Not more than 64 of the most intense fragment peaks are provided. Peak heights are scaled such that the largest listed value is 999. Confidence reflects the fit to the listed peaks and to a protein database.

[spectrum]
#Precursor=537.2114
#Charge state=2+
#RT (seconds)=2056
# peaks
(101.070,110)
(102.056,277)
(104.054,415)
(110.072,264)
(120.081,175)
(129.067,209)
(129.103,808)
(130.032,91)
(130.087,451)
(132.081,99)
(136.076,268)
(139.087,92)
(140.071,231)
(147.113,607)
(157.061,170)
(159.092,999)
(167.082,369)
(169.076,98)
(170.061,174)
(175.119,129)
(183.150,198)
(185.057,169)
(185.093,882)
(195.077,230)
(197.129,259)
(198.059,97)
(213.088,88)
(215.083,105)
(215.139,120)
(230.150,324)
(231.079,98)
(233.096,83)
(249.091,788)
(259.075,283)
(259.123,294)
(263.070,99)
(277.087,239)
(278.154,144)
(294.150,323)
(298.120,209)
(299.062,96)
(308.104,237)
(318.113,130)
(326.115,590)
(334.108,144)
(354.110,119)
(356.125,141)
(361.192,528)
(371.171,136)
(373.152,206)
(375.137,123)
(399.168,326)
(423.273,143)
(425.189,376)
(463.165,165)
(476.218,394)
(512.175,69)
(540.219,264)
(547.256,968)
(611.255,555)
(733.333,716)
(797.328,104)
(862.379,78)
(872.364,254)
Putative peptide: M[Oxidation]EWADMM[Oxidation]K
Assignment confidence: low, 55%
Not ruled out: M[Oxidation]EWADM[Oxidation]MK [low, 45%]
Localization is not certain.
Neutral mass: 1072.408 Da
Peak assignments (top candidate): 102.06 immonium E, 104.05 immonium M, 129.10 y1-H2O+, 130.09 y1-NH3+, 147.11 y1+, 159.09 immonium W, 213.09 b2-CH4SO+, 230.15 y2-CH4SO+, 249.09 a2+, 259.08 b2-H2O+, 277.09 b2+, 294.15 y2+, 318.11 int ADM, 361.19 y3-CH4SO+, 373.15 int WAD, 399.17 y6++, 425.19 y3+, 463.17 b3+, 476.22 y4-CH4SO+, 540.22 y4+, 547.26 y5-CH4SO+, 611.26 y5+, 733.33 y6-CH4SO+, 797.33 y6+, 862.38 y7-CH4SO+

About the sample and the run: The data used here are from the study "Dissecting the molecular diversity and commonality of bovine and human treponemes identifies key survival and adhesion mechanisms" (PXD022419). Sample details: organism: Treponema sp. T19; material: cell pellet. For digestion, trypsin was used. The mass spectrometer was Q Exactive.